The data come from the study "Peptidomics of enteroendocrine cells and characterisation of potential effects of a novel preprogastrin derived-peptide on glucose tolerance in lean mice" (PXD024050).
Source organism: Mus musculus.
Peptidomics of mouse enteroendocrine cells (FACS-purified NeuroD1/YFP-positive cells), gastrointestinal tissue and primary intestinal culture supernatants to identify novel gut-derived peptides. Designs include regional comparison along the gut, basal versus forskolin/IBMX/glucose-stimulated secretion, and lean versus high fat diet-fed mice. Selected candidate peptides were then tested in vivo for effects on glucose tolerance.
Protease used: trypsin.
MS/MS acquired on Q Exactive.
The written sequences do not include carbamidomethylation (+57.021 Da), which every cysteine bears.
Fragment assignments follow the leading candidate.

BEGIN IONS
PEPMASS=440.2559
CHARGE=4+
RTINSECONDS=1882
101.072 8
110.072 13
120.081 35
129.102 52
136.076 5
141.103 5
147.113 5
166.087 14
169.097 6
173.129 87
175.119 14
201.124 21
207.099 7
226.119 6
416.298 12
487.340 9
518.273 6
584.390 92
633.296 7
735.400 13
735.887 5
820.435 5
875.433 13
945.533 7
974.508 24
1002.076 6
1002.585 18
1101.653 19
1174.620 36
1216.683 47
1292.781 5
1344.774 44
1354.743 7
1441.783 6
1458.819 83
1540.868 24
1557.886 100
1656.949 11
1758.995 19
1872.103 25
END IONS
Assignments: [(175.119, "y1 +R"), (416.298, "y3 +LK"), (487.340, "y4 +A"), (584.390, "y5 +P"), (1002.585, "y8 +FRD"), (1101.653, "y9 +V"), (1216.683, "y10 +D"), (1344.774, "y11 +K"), (1458.819, "y12 +N"), (1557.886, "y13 +V"), (1656.949, "y14 +V"), (201.124, "b2 +TV"), (1174.620, "b10"), (1441.783, "y12-NH3"), (1540.868, "y13-NH3"), (173.129, "a2"), (141.103, "internal PA-CO"), (169.097, "internal PA"), (518.273, "internal DVFR"), (120.081, "imm. F")]
ID: TVVNKDVFRDPALKR, high
Mods: none
Calculated monoisotopic mass: 1756.9948 Da
Matched intensity: 73%
Taxon: Mus musculus
Measured neutral mass: 1756.994 Da